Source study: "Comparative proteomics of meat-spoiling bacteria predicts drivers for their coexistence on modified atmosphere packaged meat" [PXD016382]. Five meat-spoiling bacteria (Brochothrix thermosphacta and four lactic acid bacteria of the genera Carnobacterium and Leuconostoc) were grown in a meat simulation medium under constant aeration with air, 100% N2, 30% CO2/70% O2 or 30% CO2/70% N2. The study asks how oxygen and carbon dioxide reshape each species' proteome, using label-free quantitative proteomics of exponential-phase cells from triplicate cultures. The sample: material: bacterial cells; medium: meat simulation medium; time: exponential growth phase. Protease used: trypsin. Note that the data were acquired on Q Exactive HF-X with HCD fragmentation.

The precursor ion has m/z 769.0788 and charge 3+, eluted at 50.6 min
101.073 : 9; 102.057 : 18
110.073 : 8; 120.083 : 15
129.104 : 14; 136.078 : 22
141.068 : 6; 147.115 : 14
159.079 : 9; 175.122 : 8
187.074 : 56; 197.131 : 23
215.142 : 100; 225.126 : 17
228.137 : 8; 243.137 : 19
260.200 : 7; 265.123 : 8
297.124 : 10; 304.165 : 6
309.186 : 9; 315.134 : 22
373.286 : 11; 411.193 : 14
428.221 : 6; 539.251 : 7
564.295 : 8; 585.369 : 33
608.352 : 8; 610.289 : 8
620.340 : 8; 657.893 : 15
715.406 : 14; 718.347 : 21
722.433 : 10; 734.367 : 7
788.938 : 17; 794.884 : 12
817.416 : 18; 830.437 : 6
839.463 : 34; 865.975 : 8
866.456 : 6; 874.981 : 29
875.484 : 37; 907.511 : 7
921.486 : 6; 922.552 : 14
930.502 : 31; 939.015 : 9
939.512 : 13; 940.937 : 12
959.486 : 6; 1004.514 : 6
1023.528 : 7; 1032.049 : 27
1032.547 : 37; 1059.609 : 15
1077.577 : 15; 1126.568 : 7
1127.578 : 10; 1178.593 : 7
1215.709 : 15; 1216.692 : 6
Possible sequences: {"EIGEQATFDVGVHSLHPDLIK": 0.99}
Calculated mass: 2304.1750 Da; Error: +17.1 ppm; Bonds covered: 15 of 20; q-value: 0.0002; Measured neutral mass: 2304.215 Da; Order taken from the database: E1-I2, G3-E4, G11-V12, S14-L15, P17-D18
Matched peaks: 215.142 a2, 187.074 int GE, 1032.547 y19^2+ 13C, 875.484 y16^2+ 13C, 839.463 y15^2+, 585.369 y5, 930.502 y17-NH3^2+, 874.981 y16^2+, 1032.049 y19^2+, 315.134 int GEQ, 243.137 b2, 102.057 a1, 788.938 y14^2+, 225.126 b2-H2O, 657.893 y12^2+, 120.083 immonium F, 1059.609 y9, 1215.709 y11, 715.406 y13^2+, 411.193 b4-H2O, 922.552 y8, 129.104 y1-H2O, 147.115 y1, 939.512 y17^2+ 13C, 373.286 y3, 722.433 y6, 297.124 int GEQ-H2O, 159.079 int GE-CO, 939.015 y17^2+, 101.073 immonium Q, 110.073 immonium H, 610.289 b6-H2O, 865.975 y16-H2O^2+, 608.352 y11^2+, 1023.528 y19-NH3^2+, 260.200 y2, 539.251 b5-H2O, 428.221 int IGEQ